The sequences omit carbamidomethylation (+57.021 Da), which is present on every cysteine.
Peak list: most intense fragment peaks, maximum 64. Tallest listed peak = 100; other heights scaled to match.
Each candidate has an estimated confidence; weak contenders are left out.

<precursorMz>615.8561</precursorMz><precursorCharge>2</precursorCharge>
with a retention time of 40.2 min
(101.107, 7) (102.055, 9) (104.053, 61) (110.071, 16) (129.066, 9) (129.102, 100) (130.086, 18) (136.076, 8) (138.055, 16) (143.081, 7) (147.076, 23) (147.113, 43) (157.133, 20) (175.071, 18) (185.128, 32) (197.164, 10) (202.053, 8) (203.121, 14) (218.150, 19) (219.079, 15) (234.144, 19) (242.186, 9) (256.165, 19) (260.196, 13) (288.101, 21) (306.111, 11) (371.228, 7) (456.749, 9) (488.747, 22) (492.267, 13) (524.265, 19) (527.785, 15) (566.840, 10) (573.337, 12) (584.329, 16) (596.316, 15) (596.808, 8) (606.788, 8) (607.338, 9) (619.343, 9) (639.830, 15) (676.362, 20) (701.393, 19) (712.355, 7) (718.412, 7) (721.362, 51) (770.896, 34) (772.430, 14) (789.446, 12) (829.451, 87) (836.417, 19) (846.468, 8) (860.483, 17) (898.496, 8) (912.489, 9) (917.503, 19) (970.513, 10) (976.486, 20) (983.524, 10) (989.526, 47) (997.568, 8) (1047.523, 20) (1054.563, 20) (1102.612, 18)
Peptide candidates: {"KIEAIANSAVSK": "99%"}
Molecular formula: C53H95N15O18
Precursor error: -0.2 ppm
Order not fixed by the main ion series: A6-A9
Fragment matches:
m/z 129.102: y1-H2O
m/z 989.526: y10
m/z 147.113: y1
m/z 676.362: y7
m/z 234.144: y2
m/z 1102.612: y11
m/z 130.086: y1-NH3
m/z 860.483: y9
m/z 789.446: y8
m/z 607.338: parent-NH3²⁺
m/z 102.055: imm(E)
m/z 242.186: b2
m/z 997.568: b10
m/z 898.496: b9
m/z 371.228: b3
m/z 101.107: a1
Probably mixed in: LAAM(+15.99)GAQNAQLK [z=2] - b2 185.128, b3 256.165, y2 260.196, y5 573.337, y6 701.393, y7 772.430, y8 829.451, y9 976.486, y10 1047.523

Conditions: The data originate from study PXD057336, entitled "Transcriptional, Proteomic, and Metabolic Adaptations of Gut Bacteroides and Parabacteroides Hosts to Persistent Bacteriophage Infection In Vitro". Protein digestion was performed with trypsin. Peptides were fragmented with HCD and the spectra were recorded on Orbitrap Exploris 480.